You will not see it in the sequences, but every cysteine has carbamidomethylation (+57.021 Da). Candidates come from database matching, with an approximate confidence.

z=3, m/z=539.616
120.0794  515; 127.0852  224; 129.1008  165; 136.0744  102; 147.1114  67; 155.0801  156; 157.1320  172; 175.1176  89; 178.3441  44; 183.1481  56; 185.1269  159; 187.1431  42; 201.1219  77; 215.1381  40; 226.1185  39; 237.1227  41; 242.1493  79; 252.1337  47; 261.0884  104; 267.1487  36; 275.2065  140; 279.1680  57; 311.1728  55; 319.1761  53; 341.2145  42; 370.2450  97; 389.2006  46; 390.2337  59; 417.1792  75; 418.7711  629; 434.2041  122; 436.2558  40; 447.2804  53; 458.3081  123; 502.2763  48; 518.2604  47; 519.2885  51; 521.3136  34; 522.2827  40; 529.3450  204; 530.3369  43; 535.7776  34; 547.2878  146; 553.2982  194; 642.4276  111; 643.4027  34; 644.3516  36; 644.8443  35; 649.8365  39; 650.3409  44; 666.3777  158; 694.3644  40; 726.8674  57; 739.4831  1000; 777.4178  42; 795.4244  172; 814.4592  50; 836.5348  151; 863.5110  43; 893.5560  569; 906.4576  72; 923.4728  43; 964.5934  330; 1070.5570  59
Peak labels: 147.1114 y1, 275.2065 y2, 390.2337 y3, 553.2982 y4, 666.3777 y5, 795.4244 y6, 923.4728 y7, 1070.5570 y8, 535.7776 y8++, 649.8365 y10++, 319.1761 b2, 434.2041 b3, 547.2878 b4, 694.3644 b5, 129.1008 y1-H2O, 777.4178 y6-H2O, 906.4576 y7-NH3, 417.1792 b3-NH3, 726.8674 b11-H2O++, 519.2885 a4, 518.2604 internal-IFQE, 120.0794 immonium F, 136.0744 immonium Y, 650.3409 y10++ isotope
Possible sequences:
- [Carbamyl]-FKDIFQEIYDKK: 45%
- FK[Carbamyl]DIFQEIYDKK: 45%
Same sequence; the site is what is uncertain.
From protein: Isocitrate dehydrogenase [NADP] cytoplasmic (Idh1, O88844)
Species: Mus musculus

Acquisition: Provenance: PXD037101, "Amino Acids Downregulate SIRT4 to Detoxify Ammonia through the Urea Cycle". The sample was taken from Mus musculus. Recorded for this sample: material: liver; extract: carbamyl-lysine peptide immunoenrichment. The digestion used trypsin. The measurements used Orbitrap Fusion Lumos as the mass spectrometer and HCD for fragmentation.